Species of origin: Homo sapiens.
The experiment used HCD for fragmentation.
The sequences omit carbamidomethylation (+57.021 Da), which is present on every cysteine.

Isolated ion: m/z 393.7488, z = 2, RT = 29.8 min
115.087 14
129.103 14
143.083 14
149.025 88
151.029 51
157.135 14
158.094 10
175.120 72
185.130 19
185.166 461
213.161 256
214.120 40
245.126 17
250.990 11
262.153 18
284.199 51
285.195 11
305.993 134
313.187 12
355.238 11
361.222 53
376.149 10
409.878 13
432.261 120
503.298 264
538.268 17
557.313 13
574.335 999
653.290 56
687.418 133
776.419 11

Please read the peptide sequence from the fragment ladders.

Given a precursor m/z of 393.7488 and a charge of 2+, the neutral mass equals 785.483 Da.

y series, read from the C-terminus, beginning at water plus a proton (19.018):
y1 175.120: +156.102 = R
y2 262.153: +87.033 = S
y3 361.222: +99.069 = V
y4 432.261: +71.039 = A
y5 503.298: +71.037 = A
y6 574.335: +71.037 = A
y7 687.418: +113.083 = L/I
Step from the final y ion to the whole peptide (MH+): 99.07 = V

Stepping through the b ions from the N-terminus, beginning from a proton (1.007):
b2 213.161: +212.154 = possibly L/I + V
b3 284.199: +71.038 = A
b4 355.238: +71.039 = A

The matched peptide reads VLAAAVSR and has a calculated mass of 785.476 Da. The mass differences alone cannot distinguish L from I.

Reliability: confident
Peak assignments:
115.087,int. AA-CO
143.083,int. AA
157.135,int. LA-CO
158.094,y(1)-NH3
175.120,y(1)
185.130,int. LA
185.166,a(2)
213.161,b(2)
214.120,int. AAA
245.126,y(2)-NH3
262.153,y(2)
284.199,b(3)
313.187,int. AAAV
355.238,b(4)
361.222,y(3)
432.261,y(4)
503.298,y(5)
557.313,y(6)-NH3
574.335,y(6)
687.418,y(7)